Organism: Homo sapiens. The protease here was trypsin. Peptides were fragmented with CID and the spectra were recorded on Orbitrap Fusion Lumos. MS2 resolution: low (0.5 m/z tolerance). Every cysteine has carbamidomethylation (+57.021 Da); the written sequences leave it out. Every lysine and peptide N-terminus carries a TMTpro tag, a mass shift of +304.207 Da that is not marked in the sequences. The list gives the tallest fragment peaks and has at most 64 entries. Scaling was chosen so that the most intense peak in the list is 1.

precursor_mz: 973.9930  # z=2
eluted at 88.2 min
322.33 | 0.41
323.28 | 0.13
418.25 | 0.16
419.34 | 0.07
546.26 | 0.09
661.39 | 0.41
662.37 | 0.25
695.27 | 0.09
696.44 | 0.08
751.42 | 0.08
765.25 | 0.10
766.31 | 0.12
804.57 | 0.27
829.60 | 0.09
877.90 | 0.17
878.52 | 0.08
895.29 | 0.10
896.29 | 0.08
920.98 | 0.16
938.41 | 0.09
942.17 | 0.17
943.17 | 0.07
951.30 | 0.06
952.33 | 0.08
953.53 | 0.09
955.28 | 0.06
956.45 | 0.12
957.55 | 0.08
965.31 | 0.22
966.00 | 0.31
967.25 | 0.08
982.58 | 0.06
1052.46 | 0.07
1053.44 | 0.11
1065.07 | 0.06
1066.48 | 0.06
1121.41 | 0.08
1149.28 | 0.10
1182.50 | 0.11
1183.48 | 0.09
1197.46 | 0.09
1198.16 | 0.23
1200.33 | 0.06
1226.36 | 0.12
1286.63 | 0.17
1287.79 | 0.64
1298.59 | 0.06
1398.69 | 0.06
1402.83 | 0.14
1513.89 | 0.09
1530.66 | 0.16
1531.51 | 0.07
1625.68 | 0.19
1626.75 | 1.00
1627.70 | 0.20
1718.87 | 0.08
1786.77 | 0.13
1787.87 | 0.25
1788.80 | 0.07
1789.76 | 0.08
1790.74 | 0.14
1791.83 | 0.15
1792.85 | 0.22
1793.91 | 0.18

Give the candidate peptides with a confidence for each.
LQDSFASETNLDFR, probability 98%

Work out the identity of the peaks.
322.33 y(2); 418.25 b(1); 546.26 b(2); 661.39 b(3); 765.25 y(6); 878.52 b(5)-NH3; 895.29 b(5); 938.41 a(6); 965.31 precursor-H2O 2+; 1052.46 y(9); 1053.44 b(7); 1182.50 b(8) or y(10)-NH3; 1286.63 y(11); 1625.68 b(12)

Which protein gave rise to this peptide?
Nuclear pore complex protein Nup205 (NUP205, Q92621), residues 1936 to 1949.

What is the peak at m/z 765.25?
You are looking at y(6) at m/z 765.25, which corresponds to the last 6 residues (TNLDFR), charge 1+.